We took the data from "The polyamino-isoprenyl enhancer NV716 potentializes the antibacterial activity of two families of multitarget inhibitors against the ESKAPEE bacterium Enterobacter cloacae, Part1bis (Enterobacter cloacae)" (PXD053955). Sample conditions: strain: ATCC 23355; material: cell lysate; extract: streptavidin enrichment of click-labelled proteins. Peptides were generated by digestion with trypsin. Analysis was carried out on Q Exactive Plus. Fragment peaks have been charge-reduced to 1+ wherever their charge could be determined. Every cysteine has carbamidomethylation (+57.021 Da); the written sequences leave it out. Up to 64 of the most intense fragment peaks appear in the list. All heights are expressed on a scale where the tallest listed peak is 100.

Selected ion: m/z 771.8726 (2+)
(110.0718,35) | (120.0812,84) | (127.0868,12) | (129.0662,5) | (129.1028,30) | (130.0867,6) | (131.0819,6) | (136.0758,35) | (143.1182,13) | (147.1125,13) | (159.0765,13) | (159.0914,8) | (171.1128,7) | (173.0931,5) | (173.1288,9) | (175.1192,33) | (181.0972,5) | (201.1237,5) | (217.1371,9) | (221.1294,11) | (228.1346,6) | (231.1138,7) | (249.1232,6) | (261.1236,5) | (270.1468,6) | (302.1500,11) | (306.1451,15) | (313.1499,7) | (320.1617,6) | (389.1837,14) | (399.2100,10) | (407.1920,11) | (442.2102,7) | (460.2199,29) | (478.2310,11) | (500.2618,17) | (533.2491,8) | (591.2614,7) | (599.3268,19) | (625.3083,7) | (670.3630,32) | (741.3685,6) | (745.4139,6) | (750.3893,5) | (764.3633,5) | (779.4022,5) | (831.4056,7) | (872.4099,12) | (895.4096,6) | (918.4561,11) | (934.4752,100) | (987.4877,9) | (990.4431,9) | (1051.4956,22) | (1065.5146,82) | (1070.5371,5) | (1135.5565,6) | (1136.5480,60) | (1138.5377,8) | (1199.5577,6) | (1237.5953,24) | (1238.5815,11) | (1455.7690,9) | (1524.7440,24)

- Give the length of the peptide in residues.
  14 amino acid residues.

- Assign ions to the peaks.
  175.1192 y1
399.2100 y3
500.2618 y4
599.3268 y5
670.3630 y6
934.4752 y8
1065.5146 y9
1136.5480 y10
1237.5953 y11
159.0765 b2
306.1451 b3
407.1920 b4
478.2310 b5
389.1837 b4-18
460.2199 b5-18
591.2614 b6-18
131.0819 a2
143.1182 internal AV-28
171.1128 internal AV
173.0931 internal TA
173.1288 internal VT-28
201.1237 internal VT
221.1294 internal FT-28
231.1138 internal FT-18
249.1232 internal FT
302.1500 internal AFT-18
320.1617 internal AFT
110.0718 immonium H
120.0812 immonium F
136.0758 immonium Y

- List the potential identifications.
  SAFTAMYTAVTSHR
Est. probability: 99%

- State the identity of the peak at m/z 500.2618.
  That peak, m/z 500.2618, is y4: the last 4 residues (TSHR), charge 1+.